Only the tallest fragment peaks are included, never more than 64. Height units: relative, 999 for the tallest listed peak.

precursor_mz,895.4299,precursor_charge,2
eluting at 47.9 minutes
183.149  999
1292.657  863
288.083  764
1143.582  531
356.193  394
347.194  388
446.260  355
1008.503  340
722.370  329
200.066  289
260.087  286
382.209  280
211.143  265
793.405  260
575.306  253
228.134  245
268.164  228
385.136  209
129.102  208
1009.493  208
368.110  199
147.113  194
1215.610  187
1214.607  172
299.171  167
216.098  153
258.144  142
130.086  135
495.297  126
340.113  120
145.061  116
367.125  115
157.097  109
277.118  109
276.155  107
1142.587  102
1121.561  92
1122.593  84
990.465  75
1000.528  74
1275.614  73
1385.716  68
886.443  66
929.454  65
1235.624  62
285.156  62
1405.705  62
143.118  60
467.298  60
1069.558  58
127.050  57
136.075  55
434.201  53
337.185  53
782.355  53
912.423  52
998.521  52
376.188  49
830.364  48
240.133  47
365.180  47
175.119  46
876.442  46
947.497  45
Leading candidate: [+57.0215]-DDPIGNLNTAFEVAEK, likely, 70%
Observed mass: 1788.845 Da
Peak labels: 183.149 = int(PI-CO), 1292.657 = y12, 288.083 = b2, 347.194 = y3, 446.260 = y4, 1008.503 = y9, 722.370 = y6, 260.087 = a2, 382.209 = int(PIGN), 211.143 = int(PI), 793.405 = y7, 575.306 = y5, 228.134 = int(NL), 268.164 = int(PIG), 385.136 = b3, 129.102 = y1-H2O, 147.113 = y1, 216.098 = int(NT), 258.144 = y2-H2O, 130.086 = y1-NH3, 145.061 = a1, 367.125 = b3-H2O, 277.118 = int(FE), 276.155 = y2, 1275.614 = y12-NH3, 886.443 = p-H2O^2, 1235.624 = y11, 285.156 = int(IGN), 1405.705 = y13, 434.201 = int(NTAF), 782.355 = b7, 376.188 = int(FEV), 876.442 = y8-H2O

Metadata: organism=Mus musculus. The study asks whether intra-articular senolytic treatment (UBX0101, a p53/MDM2 interaction inhibitor) changes oxidative post-translational modifications (advanced glycation and lipoxidation end products) and protein abundance in knee joint cartilage of young and aged mice with surgically induced osteoarthritis. Young (10 week) and aged (19 month) male mice received anterior cruciate ligament transection and then vehicle or UBX0101 injections, and cartilage proteins were analysed by label-free proteomics. Conditions of this sample: strain: C57BL/6; material: knee joint cartilage; health: osteoarthritis (anterior cruciate ligament transection). The digesting enzyme was trypsin. Instrument of acquisition: Q Exactive HF.